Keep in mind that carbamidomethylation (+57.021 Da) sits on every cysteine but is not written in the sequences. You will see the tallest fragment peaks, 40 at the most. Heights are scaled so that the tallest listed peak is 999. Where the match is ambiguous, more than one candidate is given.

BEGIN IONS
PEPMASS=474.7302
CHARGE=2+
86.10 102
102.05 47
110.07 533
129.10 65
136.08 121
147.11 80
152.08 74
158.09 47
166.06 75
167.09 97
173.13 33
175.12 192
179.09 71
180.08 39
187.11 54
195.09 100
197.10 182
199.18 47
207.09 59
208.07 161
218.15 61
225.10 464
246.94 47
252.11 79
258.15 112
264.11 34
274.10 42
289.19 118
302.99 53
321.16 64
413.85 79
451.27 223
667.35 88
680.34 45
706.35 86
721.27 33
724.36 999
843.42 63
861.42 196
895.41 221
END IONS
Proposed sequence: SHGTDLYR
Estimated probability: 99%
Mods: none | Formula: C40H61N13O14 | Calculated mass: 947.4461 Da | Error: -0.3 ppm | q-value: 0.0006 | Protein match: Corepressor interacting with RBPJ 1 (CIR1, Q86X95) | Protein positions: 423-430 | Neutral mass: 947.446 Da | Residues the ladder does not order: T4-D5, L6-Y7
Fragment annotation: {"immonium L/I": 86.10, "immonium H": 110.07, "immonium Y": 136.08, "y1-NH3": 158.09, "internal-HG-CO": 167.09, "y1": 175.12, "internal-HG": 195.09, "a2": 197.10, "b2-H2O": 207.09, "b2": 225.10, "b3-H2O": 264.11, "internal-GTD": 274.10, "y2-NH3": 321.16, "y3": 451.27, "y5": 667.35, "y6-H2O": 706.35, "y6": 724.36, "y7-H2O": 843.42, "y7": 861.42}

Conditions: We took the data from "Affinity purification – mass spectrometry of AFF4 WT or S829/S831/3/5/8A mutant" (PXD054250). Sample origin: Homo sapiens. Sample details: strain: HEK293T; material: cells; treatment: insulin; dose: 100 nM; time: 30 min; extract: anti-FLAG immunoprecipitation. Protein digestion was performed with trypsin. Mass spectrometer used: Orbitrap Fusion Lumos. Note that fragments of known charge are reported as if singly charged.